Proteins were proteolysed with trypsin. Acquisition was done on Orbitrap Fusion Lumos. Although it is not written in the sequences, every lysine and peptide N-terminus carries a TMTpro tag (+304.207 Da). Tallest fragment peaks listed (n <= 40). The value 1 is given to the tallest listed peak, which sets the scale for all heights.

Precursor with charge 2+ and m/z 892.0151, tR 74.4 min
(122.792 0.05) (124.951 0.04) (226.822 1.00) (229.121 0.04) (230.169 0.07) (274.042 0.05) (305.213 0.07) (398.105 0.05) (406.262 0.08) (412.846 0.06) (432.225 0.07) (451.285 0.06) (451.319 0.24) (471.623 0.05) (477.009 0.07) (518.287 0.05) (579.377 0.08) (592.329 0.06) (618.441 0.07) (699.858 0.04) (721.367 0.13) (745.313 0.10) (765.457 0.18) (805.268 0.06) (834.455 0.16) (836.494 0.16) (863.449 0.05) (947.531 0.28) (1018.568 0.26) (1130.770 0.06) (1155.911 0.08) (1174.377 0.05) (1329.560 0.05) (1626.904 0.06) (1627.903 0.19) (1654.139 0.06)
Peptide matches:
1) TGEELLAWQK: very strong, 99%
Chemical formula: C69[13C]14H133N15[15N]4O23; Share of listed intensity explained: 40%; Backbone bonds with an ion: 8 of 9; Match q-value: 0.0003; Observed mass: 1782.016 Da
Fragment annotation: 451.319: y1, 579.377: y2, 765.457: y3, 836.494: y4, 406.262: b1, 592.329: b3, 721.367: b4, 834.455: b5, 947.531: b6, 1018.568: b7, 305.213: intact tag